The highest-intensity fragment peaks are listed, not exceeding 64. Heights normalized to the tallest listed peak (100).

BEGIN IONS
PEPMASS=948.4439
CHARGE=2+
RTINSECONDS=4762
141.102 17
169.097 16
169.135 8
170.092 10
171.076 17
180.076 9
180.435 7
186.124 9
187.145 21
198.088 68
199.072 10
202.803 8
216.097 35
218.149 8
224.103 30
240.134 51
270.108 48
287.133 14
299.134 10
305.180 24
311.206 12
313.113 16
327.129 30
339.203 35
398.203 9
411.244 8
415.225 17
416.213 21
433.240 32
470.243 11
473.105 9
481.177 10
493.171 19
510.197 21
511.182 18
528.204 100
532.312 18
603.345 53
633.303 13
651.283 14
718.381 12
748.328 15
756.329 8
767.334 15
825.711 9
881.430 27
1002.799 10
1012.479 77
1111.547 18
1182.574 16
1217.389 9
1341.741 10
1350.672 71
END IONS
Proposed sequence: QSAGSDPAAVMYDAVQSAK
ID confidence: very strong, 99%
Close rivals: -
Modified residues: none; Formula: C79H126N22O30S; Monoisotopic mass: 1894.8731 Da; Precursor error: +0.1 ppm; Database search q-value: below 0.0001; Taxon: Priestia megaterium; Measured neutral mass: 1894.873 Da; Residues whose order the peaks leave open: Q1-S2, G4-D6, P7-A8, A18-K19
Explained peaks:
218.149  y2
305.180  y3
433.240  y4
532.312  y5
603.345  y6
718.381  y7
881.430  y8
1012.479  y9
1111.547  y10
1182.574  y11
1350.672  y13
216.097  b2
287.133  b3
415.225  y4-H2O
416.213  y4-NH3
198.088  b2-H2O
199.072  b2-NH3
270.108  b3-NH3
327.129  b4-NH3
528.204  b6-H2O
767.334  b9-H2O
141.102  internal PA-CO
169.097  internal PA
240.134  internal PAA
339.203  internal PAAV
470.243  internal PAAVM
481.177  internal MYDA
633.303  internal PAAVMY

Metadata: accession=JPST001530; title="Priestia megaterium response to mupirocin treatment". The sample was obtained from Priestia megaterium NBRC 15308 = ATCC 14581. Recorded for this sample: strain: NBRC 15308 (ATCC 14581). Protease used: trypsin. Source instrument: Q Exactive.